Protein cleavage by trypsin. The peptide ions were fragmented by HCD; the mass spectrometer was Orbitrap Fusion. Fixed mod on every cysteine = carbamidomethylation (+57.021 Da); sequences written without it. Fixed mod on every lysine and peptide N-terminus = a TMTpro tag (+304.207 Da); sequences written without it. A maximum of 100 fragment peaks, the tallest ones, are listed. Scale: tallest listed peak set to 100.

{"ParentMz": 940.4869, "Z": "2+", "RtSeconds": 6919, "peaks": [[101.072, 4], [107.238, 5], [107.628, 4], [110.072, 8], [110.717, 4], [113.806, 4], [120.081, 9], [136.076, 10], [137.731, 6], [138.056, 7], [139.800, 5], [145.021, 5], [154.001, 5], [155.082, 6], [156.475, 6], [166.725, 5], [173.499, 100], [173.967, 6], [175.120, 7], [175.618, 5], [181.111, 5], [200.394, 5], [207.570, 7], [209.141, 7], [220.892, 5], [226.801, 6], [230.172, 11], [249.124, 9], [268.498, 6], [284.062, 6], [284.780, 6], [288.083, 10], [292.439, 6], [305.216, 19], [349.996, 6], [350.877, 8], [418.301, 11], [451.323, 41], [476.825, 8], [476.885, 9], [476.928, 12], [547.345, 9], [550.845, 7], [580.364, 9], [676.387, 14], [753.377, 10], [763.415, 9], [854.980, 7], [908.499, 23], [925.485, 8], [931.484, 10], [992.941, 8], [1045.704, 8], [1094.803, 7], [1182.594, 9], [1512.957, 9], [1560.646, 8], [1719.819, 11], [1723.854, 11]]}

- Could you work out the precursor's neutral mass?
  Result 1878.959 Da; calc: (m/z − 1.00728) × 2.

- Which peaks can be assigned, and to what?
  451.323 y1 +K
580.364 y2 +E
418.301 b1 +I
547.345 b2 +E
676.387 b3 +E
763.415 b4 +S
931.484 parent-H2O 2+
120.081 immonium F
305.216 intact tag

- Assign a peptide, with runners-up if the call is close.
  IEESFETCEK
Confidence in the match: near certain, 99%
Other contenders: none

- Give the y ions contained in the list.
  y1 and y2.